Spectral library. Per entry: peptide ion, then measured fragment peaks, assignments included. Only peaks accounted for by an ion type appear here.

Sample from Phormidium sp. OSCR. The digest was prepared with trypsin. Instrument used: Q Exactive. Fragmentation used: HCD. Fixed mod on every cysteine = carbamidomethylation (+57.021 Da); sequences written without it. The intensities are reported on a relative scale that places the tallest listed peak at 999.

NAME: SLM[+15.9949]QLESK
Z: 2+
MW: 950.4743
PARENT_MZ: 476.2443
84.045 | 213 = E-H2O immonium
84.081 | 356 = K-NH3 immonium
86.097 | 999 = L/I immonium
101.071 | 137 = Q immonium
102.055 | 99 = E immonium
129.102 | 437 = y1-H2O
130.087 | 108 = y1-NH3
147.113 | 190 = y1
173.128 | 921 = a2
201.123 | 173 = b2
234.145 | 148 = y2
345.175 | 34 = y3-H2O
363.186 | 35 = y3
444.243 | 28 = prec-CH4SO++
458.262 | 30 = y4-H2O
604.332 | 84 = y5
751.362 | 98 = y6
$$$$
Confidence: 98%

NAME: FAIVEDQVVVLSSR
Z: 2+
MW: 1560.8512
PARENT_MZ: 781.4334
120.081 | 628 = F immonium
157.133 | 71 = int(AI-CO)
158.092 | 58 = y1-NH3
175.119 | 373 = y1
185.128 | 71 = int(AI)
185.165 | 221 = int(IV-CO)
191.118 | 398 = a2
201.123 | 119 = int(LS)
213.159 | 135 = int(IV)
219.113 | 999 = b2
229.118 | 142 = int(VE)
262.151 | 123 = y2
332.196 | 626 = b3
342.201 | 58 = int(IVE)
349.183 | 281 = y3
403.271 | 113 = a4
431.263 | 69 = b4
462.266 | 297 = y4
561.336 | 305 = y5
759.472 | 191 = y7
887.532 | 228 = y8
1002.554 | 511 = y9
1114.574 | 67 = y10-NH3
1131.599 | 828 = y10
1230.668 | 630 = y11
1343.754 | 97 = y12
$$$$
Confidence: 99%

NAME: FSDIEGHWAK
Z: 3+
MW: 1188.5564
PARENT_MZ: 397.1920
84.045 | 40 = E-H2O immonium
84.081 | 89 = K-NH3 immonium
86.097 | 344 = L/I immonium
88.040 | 12 = D immonium
110.071 | 58 = H immonium
120.081 | 999 = F immonium
129.102 | 91 = y1-H2O
130.086 | 42 = y1-NH3
147.113 | 74 = y1
159.091 | 44 = W immonium
175.070 | 27 = int(SD-CO)
195.087 | 13 = int(GH)
201.123 | 172 = y2-NH3
203.066 | 40 = int(SD)
207.112 | 75 = a2
218.150 | 29 = y2
229.117 | 22 = int(DI)
235.106 | 14 = b2
381.166 | 13 = int(GHW)
404.227 | 61 = y3
420.720 | 12 = y7++
541.281 | 10 = y4
598.309 | 83 = y5
709.343 | 29 = y6-H2O
727.351 | 123 = y6
840.431 | 36 = y7
$$$$
Confidence: 99%

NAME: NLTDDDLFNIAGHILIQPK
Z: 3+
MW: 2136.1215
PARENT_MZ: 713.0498
147.112 | 41 = y1
200.139 | 999 = a2
211.107 | 72 = b2-NH3
215.138 | 24 = int(LT)
217.081 | 38 = int(TD)
226.154 | 84 = y2-H2O
228.133 | 253 = b2
244.165 | 428 = y2
262.118 | 40 = int(FN)
312.153 | 31 = b3-NH3
329.181 | 47 = b3
332.107 | 26 = int(TDD)
344.144 | 32 = int(DDL)
346.087 | 75 = int(DDD)
354.212 | 101 = y3-H2O
355.195 | 117 = y3-NH3
372.223 | 93 = y3
375.201 | 29 = int(LFN)
379.207 | 24 = int(IAGH)
424.770 | 25 = y7++
447.134 | 89 = int(TDDD)
459.170 | 34 = int(DDDL)
485.307 | 65 = y4
488.799 | 31 = y9++
542.207 | 42 = b5-NH3
598.390 | 100 = y5
602.363 | 44 = y11++
675.896 | 98 = y12++
732.438 | 37 = y13++
789.950 | 28 = y14++
847.464 | 37 = y15++
848.537 | 46 = y7
904.978 | 57 = y16++
934.410 | 28 = b8
946.991 | 27 = y17-NH3++
955.501 | 133 = y17++
976.590 | 270 = y9
1089.674 | 76 = y10
1203.717 | 124 = y11
1350.785 | 82 = y12
$$$$
Confidence: 99%

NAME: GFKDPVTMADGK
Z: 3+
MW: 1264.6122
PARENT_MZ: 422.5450
70.066 | 687 = P immonium
72.081 | 999 = V immonium
74.061 | 201 = y1++
84.081 | 253 = K-NH3 immonium
104.053 | 122 = M immonium
120.081 | 243 = F immonium
129.102 | 392 = y1-H2O
130.087 | 101 = y1-NH3
147.113 | 196 = y1
158.092 | 54 = b3-H2O++
177.102 | 112 = a2
186.123 | 68 = y2-H2O
187.108 | 56 = y2-NH3
204.134 | 340 = y2
205.100 | 127 = b2
301.149 | 52 = y3-H2O
319.161 | 94 = y3
372.187 | 88 = y4-H2O
390.198 | 186 = y4
430.209 | 71 = b4-H2O
448.219 | 127 = b4
521.239 | 63 = y5
545.268 | 55 = b5
622.288 | 60 = y6
$$$$
Confidence: 99%